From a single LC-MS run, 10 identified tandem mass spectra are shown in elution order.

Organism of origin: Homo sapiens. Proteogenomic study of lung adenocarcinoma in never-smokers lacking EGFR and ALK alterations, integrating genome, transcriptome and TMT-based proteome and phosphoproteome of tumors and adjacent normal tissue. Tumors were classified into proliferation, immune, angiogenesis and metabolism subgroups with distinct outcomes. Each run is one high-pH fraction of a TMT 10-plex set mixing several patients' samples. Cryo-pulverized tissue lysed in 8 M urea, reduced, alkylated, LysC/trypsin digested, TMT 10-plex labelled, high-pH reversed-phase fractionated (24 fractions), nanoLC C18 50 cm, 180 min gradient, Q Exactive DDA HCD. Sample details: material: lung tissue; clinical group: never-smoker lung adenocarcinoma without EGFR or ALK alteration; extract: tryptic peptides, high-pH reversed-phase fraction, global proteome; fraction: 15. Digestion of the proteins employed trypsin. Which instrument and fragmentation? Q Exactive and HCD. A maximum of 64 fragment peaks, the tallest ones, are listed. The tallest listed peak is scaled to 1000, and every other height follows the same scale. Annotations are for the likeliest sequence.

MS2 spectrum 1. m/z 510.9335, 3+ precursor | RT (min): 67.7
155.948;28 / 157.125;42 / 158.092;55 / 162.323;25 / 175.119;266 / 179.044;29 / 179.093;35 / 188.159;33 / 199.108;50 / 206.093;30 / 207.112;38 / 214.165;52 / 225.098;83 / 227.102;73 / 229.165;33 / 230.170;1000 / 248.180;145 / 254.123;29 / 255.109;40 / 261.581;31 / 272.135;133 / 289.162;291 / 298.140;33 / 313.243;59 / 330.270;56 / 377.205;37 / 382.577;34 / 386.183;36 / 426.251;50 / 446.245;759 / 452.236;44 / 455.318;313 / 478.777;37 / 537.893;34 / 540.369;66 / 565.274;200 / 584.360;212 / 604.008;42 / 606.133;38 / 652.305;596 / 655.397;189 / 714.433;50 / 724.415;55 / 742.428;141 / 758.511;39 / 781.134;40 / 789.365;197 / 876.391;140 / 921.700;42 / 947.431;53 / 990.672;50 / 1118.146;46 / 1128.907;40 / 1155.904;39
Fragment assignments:
158.09: y1-NH3
175.12: y1
199.11: internal PE-CO
225.10: internal SH
227.10: internal PE
230.17: whole tag
272.14: y2-NH3
289.16: y2
298.14: internal PEA
330.27: a1
386.18: y6-H2O^2
455.32: b2
565.27: y4
584.36: b3
652.31: y5
655.40: b4
714.43: a5
724.42: b5-H2O
742.43: b5
789.37: y6
876.39: y7
947.43: y8
Candidates, best first:
1. K[TMT6plex]PEASHSFENR (0.95)
Explained intensity: 67%
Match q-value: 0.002
Protein match: Isoform 2 of NADH dehydrogenase [ubiquinone] flavoprotein 3, mitochondrial (NDUFV3, P56181-2)

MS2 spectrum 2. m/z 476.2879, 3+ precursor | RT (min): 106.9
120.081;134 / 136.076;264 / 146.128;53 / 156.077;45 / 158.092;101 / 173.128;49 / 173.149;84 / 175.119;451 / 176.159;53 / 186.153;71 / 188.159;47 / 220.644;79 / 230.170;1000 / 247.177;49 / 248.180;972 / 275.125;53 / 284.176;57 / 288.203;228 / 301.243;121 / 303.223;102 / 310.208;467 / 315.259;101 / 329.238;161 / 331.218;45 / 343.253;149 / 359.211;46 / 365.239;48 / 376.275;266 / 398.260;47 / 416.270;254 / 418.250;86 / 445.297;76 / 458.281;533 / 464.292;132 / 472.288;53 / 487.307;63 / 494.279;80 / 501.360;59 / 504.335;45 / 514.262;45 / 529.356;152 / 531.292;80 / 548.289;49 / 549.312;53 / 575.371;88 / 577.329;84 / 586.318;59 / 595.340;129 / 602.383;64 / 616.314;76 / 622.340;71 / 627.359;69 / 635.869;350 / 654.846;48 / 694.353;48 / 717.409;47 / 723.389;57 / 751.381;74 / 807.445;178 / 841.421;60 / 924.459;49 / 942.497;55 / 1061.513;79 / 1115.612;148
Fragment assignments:
136.08: immonium Y
158.09: y1-NH3
175.12: y1
230.17: whole tag
301.24: a1
310.21: y3^2
329.24: b1
359.21: y4-NH3^2
398.26: b2-H2O
416.27: b2
501.36: a3
529.36: b3
549.31: y7^2
602.38: y3-NH3
717.41: y4-NH3
723.39: internal YDSK[TMT6plex]
807.45: b5
Candidates, best first:
1. [TMT6plex]-VSIYDSK[TMT6plex]R at M+1 (0.95)
Explained intensity: 39%
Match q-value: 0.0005
Protein match: Double-stranded RNA-specific adenosine deaminase (ADAR, P55265)

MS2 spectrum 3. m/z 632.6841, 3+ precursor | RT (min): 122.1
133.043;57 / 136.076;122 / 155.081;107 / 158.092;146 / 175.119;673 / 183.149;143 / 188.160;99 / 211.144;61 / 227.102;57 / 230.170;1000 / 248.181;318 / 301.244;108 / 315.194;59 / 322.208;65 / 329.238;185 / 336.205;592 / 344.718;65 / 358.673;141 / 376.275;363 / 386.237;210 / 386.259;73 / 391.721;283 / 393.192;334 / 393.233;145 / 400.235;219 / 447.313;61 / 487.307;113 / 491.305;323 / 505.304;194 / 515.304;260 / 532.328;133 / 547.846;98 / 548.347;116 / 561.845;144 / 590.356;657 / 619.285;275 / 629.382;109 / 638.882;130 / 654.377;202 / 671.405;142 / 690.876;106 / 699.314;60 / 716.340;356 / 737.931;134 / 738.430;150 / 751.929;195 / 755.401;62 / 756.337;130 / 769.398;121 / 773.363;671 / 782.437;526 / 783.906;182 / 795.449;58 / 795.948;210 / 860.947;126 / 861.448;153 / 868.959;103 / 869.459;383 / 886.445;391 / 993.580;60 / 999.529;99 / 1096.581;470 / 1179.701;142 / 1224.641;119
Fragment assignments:
155.08: internal GP
158.09: y1-NH3
175.12: y1
183.15: internal PL-CO
211.14: internal PL
227.10: internal PE
230.17: whole tag
301.24: a1
329.24: b1
336.21: b4^2
358.67: y6^2
386.26: b2
391.72: b5-NH3^2
393.19: y3
400.24: b5^2
487.31: a3
505.30: b7^2
515.30: b3
561.85: b8^2
590.36: b9^2
619.29: y5
638.88: b10^2
654.38: b4-NH3
671.41: b4
690.88: y12^2
699.31: y6-NH3
716.34: y6
751.93: b12^2
755.40: y13^2
756.34: y7-NH3
773.36: y7
782.44: b5-NH3
783.91: y14^2
795.45: b13^2
795.95: b13^2 isotope
886.45: y8
999.53: y9
1096.58: y10
1179.70: b9
1224.64: y11
Candidates, best first:
1. [TMT6plex]-VGERQPLLGPPESMR at M+1 (0.99)
Explained intensity: 74%
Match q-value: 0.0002

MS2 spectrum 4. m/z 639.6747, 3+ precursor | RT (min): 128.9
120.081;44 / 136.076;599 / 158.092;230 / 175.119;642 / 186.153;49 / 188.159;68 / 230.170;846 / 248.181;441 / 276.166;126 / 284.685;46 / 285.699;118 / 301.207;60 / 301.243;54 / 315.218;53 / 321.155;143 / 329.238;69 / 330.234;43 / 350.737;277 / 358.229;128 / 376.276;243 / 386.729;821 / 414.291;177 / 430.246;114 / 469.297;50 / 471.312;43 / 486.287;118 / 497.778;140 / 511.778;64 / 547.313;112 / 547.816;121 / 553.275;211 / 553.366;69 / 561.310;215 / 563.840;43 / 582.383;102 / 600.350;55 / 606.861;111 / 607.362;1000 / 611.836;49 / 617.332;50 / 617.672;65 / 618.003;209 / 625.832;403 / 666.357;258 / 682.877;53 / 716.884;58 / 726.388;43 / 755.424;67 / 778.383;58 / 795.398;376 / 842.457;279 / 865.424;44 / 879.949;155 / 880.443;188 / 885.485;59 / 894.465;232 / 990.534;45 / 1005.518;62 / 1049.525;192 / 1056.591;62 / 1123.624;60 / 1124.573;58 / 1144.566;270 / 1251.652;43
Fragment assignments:
136.08: immonium Y
158.09: y1-NH3
175.12: y1
230.17: whole tag
285.70: b3^2
301.21: b1
321.16: y2-NH3
386.73: b5^2
414.29: b2
430.25: b6^2
511.78: b7^2
553.28: y4
553.37: b3-NH3
561.31: b8^2
625.83: b9^2
666.36: y5
716.88: b11-H2O^2
755.42: b5-NH3
795.40: y6
842.46: b6-NH3
894.47: y7
1005.52: b7-NH3
1144.57: y9
Candidates, best first:
1. [TMT6plex]-ALRSDSYVELSQYR at M+1 (0.99)
Explained intensity: 56%
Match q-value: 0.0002
Protein match: Nuclear cap-binding protein subunit 2 (NCBP2, P52298)

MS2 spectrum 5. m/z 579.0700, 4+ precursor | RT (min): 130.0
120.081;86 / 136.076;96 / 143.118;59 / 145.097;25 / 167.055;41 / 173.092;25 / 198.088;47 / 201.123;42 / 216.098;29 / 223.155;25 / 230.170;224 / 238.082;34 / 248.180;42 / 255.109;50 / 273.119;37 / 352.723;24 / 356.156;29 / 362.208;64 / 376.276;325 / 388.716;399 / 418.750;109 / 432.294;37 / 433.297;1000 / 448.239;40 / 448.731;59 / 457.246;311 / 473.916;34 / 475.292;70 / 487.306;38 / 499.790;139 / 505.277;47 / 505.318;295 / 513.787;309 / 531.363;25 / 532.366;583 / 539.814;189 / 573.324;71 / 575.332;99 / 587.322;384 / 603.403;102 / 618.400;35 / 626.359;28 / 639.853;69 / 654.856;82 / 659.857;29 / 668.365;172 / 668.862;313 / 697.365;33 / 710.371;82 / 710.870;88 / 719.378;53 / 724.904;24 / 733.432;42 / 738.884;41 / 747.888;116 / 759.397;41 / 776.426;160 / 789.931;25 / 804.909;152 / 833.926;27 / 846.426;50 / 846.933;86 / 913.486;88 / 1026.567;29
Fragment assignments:
230.17: whole tag
362.21: b4^2
376.28: y1
418.75: b5^2
475.29: b6^2
487.31: y2-H2O
505.32: y2
539.81: b7^2
575.33: b8^2
618.40: y3
639.85: b9^2
659.86: b10-NH3^2
668.37: b10^2
668.86: b10^2 isotope
724.90: b11^2
733.43: y4
846.93: b13^2
Candidates, best first:
1. [TMT6plex]-RAHELIEAEGIEDIEK[TMT6plex] at M+3 (0.90)
Explained intensity: 29%
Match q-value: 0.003
Protein match: SAFB-like transcription modulator (SLTM, Q9NWH9)
Another precursor seems to contribute: [TMT6plex]-QRFDHIFYTGNTAVGK[TMT6plex] [z=4] - y2 433.30, y3 532.37, y4 603.40, b4 776.43, b5 913.49, b6 1026.57

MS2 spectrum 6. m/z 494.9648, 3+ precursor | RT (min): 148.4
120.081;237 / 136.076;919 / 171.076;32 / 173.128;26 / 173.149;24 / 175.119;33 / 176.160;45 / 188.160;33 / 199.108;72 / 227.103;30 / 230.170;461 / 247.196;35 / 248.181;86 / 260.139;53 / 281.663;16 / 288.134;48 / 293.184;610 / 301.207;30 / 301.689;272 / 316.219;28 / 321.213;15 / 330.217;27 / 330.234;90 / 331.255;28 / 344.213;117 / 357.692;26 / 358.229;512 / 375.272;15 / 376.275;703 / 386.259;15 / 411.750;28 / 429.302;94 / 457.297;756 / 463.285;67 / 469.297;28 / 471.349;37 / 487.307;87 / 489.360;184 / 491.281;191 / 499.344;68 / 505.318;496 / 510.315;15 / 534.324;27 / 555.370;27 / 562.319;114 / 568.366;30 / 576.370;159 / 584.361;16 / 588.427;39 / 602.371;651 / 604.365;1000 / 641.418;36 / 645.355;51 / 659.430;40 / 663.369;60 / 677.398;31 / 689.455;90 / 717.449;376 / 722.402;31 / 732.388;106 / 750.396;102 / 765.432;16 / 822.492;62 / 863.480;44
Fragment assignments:
120.08: immonium F
136.08: immonium Y
199.11: internal PE-CO
227.10: internal PE
230.17: whole tag
301.69: y3^2
330.23: a1
358.23: b1
376.28: y1
429.30: a2
457.30: b2
487.31: y2-H2O
505.32: y2
576.37: a3
584.36: y3-H2O
602.37: y3
604.37: b3
689.46: a4
717.45: b4
765.43: y4
863.48: b5-NH3
Candidates, best first:
1. [TMT6plex]-QVFLYPEK[TMT6plex] at M+1 (0.99)
Explained intensity: 72%
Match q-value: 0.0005
Protein match: Apolipoprotein B-100 (APOB, P04114)

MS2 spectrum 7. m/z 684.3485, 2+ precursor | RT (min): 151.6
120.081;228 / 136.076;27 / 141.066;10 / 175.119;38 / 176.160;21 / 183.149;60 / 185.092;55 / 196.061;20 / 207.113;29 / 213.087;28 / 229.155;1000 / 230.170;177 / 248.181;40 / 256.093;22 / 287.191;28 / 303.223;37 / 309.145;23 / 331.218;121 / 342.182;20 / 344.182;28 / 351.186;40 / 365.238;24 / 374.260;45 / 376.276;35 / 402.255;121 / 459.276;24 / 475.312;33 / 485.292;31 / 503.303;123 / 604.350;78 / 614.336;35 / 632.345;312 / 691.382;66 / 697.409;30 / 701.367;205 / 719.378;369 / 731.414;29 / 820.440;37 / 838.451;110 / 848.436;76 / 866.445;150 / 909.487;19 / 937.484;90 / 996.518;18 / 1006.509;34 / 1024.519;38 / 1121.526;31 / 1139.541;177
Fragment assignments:
120.08: immonium F
185.09: internal DP-CO
213.09: internal DP
229.16: y2
230.17: whole tag
303.22: a1
331.22: b1
344.18: y3
374.26: a2
402.26: b2
475.31: a3
485.29: b3-H2O
503.30: b3
604.35: a4
614.34: b4-H2O
632.35: b4
691.38: a5
701.37: b5-H2O
719.38: b5
838.45: a6
848.44: b6-H2O
866.45: b6
909.49: a7
937.48: b7
996.52: a8
1006.51: b8-H2O
1024.52: b8
1121.53: b9-H2O
1139.54: b9
Candidates, best first:
1. [TMT6plex]-TATESFASDPI (0.99)
Explained intensity: 87%
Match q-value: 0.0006
Protein match: Pyruvate kinase PKM (PKM, P14618)
Peptide ends: one end was not made by the enzyme

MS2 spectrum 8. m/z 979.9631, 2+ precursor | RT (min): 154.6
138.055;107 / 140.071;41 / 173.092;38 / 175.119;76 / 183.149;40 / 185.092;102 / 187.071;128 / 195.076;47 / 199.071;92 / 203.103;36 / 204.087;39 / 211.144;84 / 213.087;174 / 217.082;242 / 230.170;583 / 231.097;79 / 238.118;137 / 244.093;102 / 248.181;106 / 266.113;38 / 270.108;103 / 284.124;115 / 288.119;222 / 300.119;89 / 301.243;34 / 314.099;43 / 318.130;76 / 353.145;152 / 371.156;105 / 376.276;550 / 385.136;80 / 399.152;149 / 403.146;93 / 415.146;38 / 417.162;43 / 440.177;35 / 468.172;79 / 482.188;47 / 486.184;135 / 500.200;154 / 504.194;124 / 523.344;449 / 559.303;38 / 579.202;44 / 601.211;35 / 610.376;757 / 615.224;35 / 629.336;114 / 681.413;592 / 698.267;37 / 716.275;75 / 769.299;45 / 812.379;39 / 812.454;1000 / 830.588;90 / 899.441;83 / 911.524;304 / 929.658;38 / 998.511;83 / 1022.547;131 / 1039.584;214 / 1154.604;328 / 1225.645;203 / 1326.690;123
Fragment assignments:
173.09: internal TA
187.07: internal AD
199.07: internal DT-H2O
203.10: a2
213.09: b2-H2O
217.08: internal DT
230.17: whole tag
231.10: b2
244.09: internal DQ
270.11: internal TAD-H2O
284.12: b3-H2O
288.12: internal TAD
300.12: internal TDT-H2O
318.13: internal TDT
376.28: y1
399.15: b4-H2O
403.15: internal ADTD
417.16: b4
500.20: b5-H2O
523.34: y2
610.38: y3
615.22: b6-H2O
681.41: y4
716.28: b7-H2O
812.45: y5
911.52: y6
1022.55: y7-NH3
1039.58: y7
1154.60: y8
1225.65: y9
1326.69: y10
Candidates, best first:
1. ETADTDTADQVMASFK[TMT6plex] (0.99)
Explained intensity: 76%
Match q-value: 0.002
Protein match: Alpha-actinin-1 (ACTN1, P12814)

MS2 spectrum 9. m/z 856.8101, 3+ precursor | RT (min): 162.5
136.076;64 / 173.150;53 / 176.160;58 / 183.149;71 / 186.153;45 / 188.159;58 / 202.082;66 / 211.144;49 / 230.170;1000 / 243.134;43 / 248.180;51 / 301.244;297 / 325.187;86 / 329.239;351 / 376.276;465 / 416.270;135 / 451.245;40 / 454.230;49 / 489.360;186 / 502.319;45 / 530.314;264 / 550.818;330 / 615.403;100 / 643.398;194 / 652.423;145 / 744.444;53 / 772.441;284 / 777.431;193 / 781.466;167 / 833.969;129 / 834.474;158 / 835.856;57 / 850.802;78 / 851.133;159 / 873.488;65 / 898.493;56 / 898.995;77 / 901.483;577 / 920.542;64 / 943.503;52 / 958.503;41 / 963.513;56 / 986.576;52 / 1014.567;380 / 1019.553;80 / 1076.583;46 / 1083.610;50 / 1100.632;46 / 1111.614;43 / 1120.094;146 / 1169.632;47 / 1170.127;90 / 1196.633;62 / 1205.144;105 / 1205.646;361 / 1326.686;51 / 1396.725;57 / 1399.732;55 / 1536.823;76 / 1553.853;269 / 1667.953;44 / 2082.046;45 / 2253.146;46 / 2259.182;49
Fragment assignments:
136.08: immonium Y
183.15: internal LP-CO
202.08: internal SN
211.14: internal LP
230.17: whole tag
243.13: internal LE
301.24: a1
325.19: internal PLN
329.24: b1
376.28: y1
416.27: b2
454.23: internal PLNE
489.36: y2
502.32: a3
530.31: b3
550.82: y6^2
615.40: a4
643.40: b4
652.42: y3
744.44: a5
772.44: b5
777.43: y10^2
781.47: y4
833.97: y11^2
834.47: y11^2 isotope
850.80: precursor-NH3^3
851.13: precursor-NH3^3 isotope
873.49: a6
898.49: y12^2
899.00: y12^2 isotope
901.48: b6
920.54: y5-NH3
958.50: b14^2
986.58: a7
1014.57: b7
1019.55: y14^2
1076.58: y15^2
1083.61: y6-NH3
1100.63: y6
1111.61: b8
1120.09: y16^2
1326.69: y8-NH3
1536.82: y10-NH3
1553.85: y10
Candidates, best first:
1. [TMT6plex]-VSNLEELPLNEYREYIK[TMT6plex] at M+1 (0.99)
Explained intensity: 84%
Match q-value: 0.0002
Protein match: Ferroptosis suppressor protein 1 (AIFM2, Q9BRQ8)

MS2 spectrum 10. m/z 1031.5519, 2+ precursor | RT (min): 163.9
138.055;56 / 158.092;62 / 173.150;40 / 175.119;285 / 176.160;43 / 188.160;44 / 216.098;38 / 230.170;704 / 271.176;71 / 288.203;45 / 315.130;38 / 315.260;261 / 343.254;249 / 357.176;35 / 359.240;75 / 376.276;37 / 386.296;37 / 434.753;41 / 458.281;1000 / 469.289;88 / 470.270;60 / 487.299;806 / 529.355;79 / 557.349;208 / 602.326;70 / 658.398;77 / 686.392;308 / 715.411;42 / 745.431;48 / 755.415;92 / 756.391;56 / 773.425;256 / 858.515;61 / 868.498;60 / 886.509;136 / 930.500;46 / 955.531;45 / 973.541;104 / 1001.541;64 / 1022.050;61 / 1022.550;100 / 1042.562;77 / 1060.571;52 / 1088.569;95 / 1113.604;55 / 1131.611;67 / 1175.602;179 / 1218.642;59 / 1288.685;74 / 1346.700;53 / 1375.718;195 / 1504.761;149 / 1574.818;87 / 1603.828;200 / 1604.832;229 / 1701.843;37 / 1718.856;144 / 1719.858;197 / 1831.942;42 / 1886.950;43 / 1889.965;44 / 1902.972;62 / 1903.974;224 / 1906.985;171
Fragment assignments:
158.09: y1-NH3
175.12: y1
216.10: internal SQ
230.17: whole tag
271.18: y2-NH3
288.20: y2
315.13: internal DQA
315.26: a1
343.25: b1
357.18: internal QLD
359.24: y3
458.28: b2
469.29: y4-H2O
470.27: y4-NH3
487.30: y4
529.36: a3
557.35: b3
602.33: y5
658.40: a4
686.39: b4
715.41: y6
745.43: a5
755.42: b5-H2O
773.43: b5
858.52: a6
868.50: b6-H2O
886.51: b6
930.50: y8
955.53: b7-H2O
973.54: b7
1001.54: y9
1022.05: precursor-H2O^2
1022.55: precursor-NH3^2
1042.56: b8-H2O
1060.57: b8
1088.57: y10
1113.60: b9-H2O
1131.61: b9
1175.60: y11
1218.64: b10
1288.69: y12
1346.70: b11
1375.72: y13
1504.76: y14
1574.82: b13
1603.83: y15
1604.83: y15 isotope
1701.84: y16-NH3
1718.86: y16
1719.86: y16 isotope
Candidates, best first:
1. [TMT6plex]-IDVESLSSASQLDQALR at M+1 (0.99)
Explained intensity: 89%
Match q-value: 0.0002
Protein match: Epithelial splicing regulatory protein 1 (ESRP1, Q6NXG1)